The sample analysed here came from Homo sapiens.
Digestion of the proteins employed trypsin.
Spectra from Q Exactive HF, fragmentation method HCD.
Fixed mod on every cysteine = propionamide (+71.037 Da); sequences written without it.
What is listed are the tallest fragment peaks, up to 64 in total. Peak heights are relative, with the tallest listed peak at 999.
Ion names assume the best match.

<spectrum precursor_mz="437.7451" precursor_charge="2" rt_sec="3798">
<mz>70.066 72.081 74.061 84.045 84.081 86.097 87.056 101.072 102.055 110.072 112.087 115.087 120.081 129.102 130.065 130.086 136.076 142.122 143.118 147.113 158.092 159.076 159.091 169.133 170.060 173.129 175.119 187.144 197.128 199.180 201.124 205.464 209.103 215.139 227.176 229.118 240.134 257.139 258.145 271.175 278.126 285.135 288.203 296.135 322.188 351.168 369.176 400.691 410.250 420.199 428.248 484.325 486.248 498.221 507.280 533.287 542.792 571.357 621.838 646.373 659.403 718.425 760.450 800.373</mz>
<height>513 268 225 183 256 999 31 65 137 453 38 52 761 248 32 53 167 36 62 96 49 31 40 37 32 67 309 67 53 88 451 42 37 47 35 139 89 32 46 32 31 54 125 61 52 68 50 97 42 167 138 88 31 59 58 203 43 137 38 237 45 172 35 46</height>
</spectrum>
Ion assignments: 175.119 y1 | 420.199 y3 | 533.287 y4 | 646.373 y5 | 229.118 b2 | 158.092 y1-NH3 | 201.124 a2 | 86.097 immonium L/I | 112.087 immonium R-NH3
First choice: DILIACR [high, 90%]
PTMs: only the fixed ones | Chemical formula: C37H67N11O11S | Mass error: +1.6 ppm | Share of listed intensity explained: 31% | Bonds covered: 4 of 6 | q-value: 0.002 | Species: Homo sapiens | Precursor neutral mass: 873.476 Da | Order not fixed by the main ion series: D1-I2, A5-C6